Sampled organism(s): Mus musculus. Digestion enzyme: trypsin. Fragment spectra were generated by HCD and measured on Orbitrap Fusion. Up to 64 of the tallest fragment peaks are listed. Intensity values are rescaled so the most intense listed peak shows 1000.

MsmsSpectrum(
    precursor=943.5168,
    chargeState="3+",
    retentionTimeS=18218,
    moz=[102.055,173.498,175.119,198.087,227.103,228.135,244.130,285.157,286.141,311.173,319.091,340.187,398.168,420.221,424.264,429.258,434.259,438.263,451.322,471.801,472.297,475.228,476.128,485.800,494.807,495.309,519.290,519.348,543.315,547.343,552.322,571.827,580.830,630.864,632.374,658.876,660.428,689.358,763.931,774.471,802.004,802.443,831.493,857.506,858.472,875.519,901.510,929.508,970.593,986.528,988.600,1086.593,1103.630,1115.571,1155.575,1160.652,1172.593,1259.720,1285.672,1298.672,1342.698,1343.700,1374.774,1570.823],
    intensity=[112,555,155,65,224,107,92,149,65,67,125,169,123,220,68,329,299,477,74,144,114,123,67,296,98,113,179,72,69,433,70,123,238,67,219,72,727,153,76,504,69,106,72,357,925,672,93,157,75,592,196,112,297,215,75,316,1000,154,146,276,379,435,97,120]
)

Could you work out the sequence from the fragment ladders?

The precursor is at m/z 943.5168, its charge is 3+, and its neutral mass is 2827.529 Da.

y ions read from the C-terminal end; the starting point is water plus a proton (19.018):
y1 175.119: +156.101 = R
y(n) 420.221: +245.102 = a gap, perhaps M + N
y(n) 519.290: +99.069 = V
y(n) 632.374: +113.084 = L/I
y(n) 858.472: +226.098 = a gap, perhaps E + P
y(n) 929.508: +71.036 = A
y(n) 986.528: +57.020 = G
y(n) 1115.571: +129.043 = E
y(n) 1172.593: +57.022 = G
y(n) 1285.672: +113.079 = L/I
y(n) 1342.698: +57.026 = G
Last y -> MH+ (whole peptide): 1485.84 = a stretch that the mass alone does not identify

b-ion series, N-terminus onward, starting at 1.007 (a proton):
b1 434.259: +433.252 = E with the terminal +304.21
b2 547.343: +113.084 = L/I
b3 660.428: +113.085 = L/I
b4 774.471: +114.043 = N
b5 875.519: +101.048 = T
b6 988.600: +113.081 = L/I
b7 1103.630: +115.030 = D
b8 1160.652: +57.022 = G
b9 1259.720: +99.068 = V

Joining the ladders at b 1259.720 and y 1342.698: 227.13 = a gap, perhaps A + R, or L/I + N, or Q + V

Reading, N- to C-terminus: (+304.21)-ELLNTLDGV[227.13]GLGEGA[226.098]LV[245.102]R (unresolved stretches are given as masses). I and L are not distinguished.

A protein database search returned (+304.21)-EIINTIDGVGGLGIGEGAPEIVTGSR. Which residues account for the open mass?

- GGL: calculated 227.127, observed 227.13
- PE: calculated 226.095, observed 226.098
- TGS: calculated 245.101, observed 245.102
Peptide mass: 2827.525 Da (calculated).

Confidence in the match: 99%
Peak identities:
- imm. E, 102.055
- y1, 175.119
- internal PE, 227.103
- internal IN, 228.135
- internal GGLG, 285.157
- internal IDG, 286.141
- internal PEI, 340.187
- y4, 420.221
- b1, 434.259
- y5, 519.290
- a2, 519.348
- b2, 547.343
- y6, 632.374
- b3, 660.428
- b4, 774.471
- b5-H2O, 857.506
- y8, 858.472
- b5, 875.519
- y9, 929.508
- b6-H2O, 970.593
- y10, 986.528
- b6, 988.600
- b7, 1103.630
- y11, 1115.571
- y12-NH3, 1155.575
- b8, 1160.652
- y12, 1172.593
- b9, 1259.720
- y13, 1285.672
- y14, 1342.698
- y14 isotope, 1343.700